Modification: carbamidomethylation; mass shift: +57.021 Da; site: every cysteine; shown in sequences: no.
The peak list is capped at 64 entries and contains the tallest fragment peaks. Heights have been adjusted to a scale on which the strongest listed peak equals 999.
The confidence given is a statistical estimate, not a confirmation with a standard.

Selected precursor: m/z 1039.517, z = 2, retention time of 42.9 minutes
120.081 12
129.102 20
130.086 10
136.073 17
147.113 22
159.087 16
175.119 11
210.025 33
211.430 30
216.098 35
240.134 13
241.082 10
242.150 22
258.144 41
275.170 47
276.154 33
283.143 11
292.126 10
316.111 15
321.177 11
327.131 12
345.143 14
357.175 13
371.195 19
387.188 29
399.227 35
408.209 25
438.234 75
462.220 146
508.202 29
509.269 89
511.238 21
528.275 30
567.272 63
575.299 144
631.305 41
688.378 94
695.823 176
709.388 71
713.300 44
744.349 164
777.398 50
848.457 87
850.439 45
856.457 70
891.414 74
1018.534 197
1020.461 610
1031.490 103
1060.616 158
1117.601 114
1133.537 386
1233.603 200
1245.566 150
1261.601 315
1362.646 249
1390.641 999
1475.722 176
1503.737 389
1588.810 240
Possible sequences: {"RLEESEFELQELLGEEK": 0.99}
Calculated mass: 2077.0215 Da
Matched intensity: 70%
Source protein: ADP-ribosylation factor-like protein 3 (PPAR00522_LOCUS6771, A0A7S0YB38)
Residues: 98-114
Neutral mass: 2077.019 Da
Assignments: 120.081 -> imm. F, 129.102 -> y1-H2O, 130.086 -> y1-NH3, 147.113 -> y1, 242.150 -> internal LQ, 258.144 -> y2-H2O, 276.154 -> y2, 316.111 -> internal GEE, 387.188 -> y3-H2O, 462.220 -> y4, 528.275 -> b4, 567.272 -> b9²⁺, 575.299 -> y5, 631.305 -> b10²⁺, 688.378 -> y6, 695.823 -> b11²⁺, 744.349 -> b6, 891.414 -> b7, 1020.461 -> b8, 1133.537 -> b9, 1233.603 -> a10, 1261.601 -> b10, 1362.646 -> a11, 1390.641 -> b11, 1475.722 -> a12, 1503.737 -> b12

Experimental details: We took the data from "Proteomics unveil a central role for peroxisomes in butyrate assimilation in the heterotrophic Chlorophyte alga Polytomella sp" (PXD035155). The sample under study is from Polytomella sp. SAG 198.80. Sample details: strain: SAG 198.80; material: cells; medium: HBP medium with butyrate (1 gC/L); time: exponential growth phase. Enzymatic digestion was performed using trypsin. Instrument: Q Exactive HF.